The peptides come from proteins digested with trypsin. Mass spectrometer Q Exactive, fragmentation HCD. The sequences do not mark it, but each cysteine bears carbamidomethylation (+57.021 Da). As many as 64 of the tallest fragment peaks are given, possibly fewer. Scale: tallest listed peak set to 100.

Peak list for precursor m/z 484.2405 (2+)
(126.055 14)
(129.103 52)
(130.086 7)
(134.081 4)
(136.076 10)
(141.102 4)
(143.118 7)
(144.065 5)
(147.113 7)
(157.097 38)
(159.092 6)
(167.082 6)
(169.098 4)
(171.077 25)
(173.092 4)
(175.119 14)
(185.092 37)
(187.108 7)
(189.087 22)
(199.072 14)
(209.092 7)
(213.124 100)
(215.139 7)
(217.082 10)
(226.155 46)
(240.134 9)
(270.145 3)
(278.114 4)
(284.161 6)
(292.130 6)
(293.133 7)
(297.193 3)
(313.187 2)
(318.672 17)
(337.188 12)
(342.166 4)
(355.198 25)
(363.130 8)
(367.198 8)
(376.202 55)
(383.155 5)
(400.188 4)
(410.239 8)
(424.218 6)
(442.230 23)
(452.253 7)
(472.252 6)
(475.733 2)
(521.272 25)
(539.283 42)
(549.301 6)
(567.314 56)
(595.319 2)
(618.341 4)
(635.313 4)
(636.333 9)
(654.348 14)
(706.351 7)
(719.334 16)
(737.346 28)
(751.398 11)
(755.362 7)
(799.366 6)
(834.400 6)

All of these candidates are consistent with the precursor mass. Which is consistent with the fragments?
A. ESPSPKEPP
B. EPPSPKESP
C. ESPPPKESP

The answer is A.

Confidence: 0.99
Annotation: 157.097 = internal SP-CO, 167.082 = internal SP-H2O, 185.092 = internal SP, 189.087 = a2+, 199.072 = b2-H2O+, 213.124 = y2+, 217.082 = b2+, 226.155 = internal PK, 284.161 = y5++, 313.187 = internal SPK, 318.672 = y6-H2O++, 337.188 = internal PKE-H2O, 342.166 = y3+, 355.198 = internal PKE, 367.198 = y7-H2O++, 376.202 = y7++, 383.155 = b4-H2O+, 410.239 = internal PSPK, 442.230 = internal SPKE, 452.253 = y4-H2O+, 539.283 = internal PSPKE, 549.301 = y5-H2O+, 567.314 = y5+, 636.333 = y6-H2O+, 654.348 = y6+, 737.346 = b7-H2O+, 751.398 = y7+, 755.362 = b7+, 834.400 = b8-H2O+